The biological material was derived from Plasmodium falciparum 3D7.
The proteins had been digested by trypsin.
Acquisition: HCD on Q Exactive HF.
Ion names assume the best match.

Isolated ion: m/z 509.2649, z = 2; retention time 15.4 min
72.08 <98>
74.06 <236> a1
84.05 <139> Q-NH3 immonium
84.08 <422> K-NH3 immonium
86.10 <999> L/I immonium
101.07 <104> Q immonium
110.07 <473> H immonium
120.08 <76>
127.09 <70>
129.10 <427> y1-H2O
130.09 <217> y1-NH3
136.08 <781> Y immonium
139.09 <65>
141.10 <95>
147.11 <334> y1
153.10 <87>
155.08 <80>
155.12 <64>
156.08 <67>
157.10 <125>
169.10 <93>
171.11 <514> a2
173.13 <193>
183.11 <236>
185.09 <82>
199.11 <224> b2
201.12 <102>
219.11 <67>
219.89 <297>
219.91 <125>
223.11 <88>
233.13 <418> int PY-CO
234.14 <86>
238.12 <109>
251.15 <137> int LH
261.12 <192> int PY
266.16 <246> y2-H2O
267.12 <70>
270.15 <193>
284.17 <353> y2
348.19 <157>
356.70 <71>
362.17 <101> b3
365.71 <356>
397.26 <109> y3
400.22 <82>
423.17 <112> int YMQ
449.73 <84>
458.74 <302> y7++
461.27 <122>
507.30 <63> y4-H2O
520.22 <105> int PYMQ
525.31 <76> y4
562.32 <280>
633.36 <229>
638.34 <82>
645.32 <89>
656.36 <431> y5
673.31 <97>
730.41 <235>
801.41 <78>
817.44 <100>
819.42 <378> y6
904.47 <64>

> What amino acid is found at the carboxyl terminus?
Lysine, i.e. K.

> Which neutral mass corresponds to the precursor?
The neutral mass is 1016.515 Da, from (m/z − 1.00728) × 2.

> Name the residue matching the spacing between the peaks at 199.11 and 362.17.
The difference is 163.06, which corresponds to tyrosine (Y), residue mass 163.06.

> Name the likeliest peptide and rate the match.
{"TPYMQLHK": 0.99}

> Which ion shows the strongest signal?
Peak m/z 86.10 -> L/I immonium: the immonium ion of leucine or isoleucine.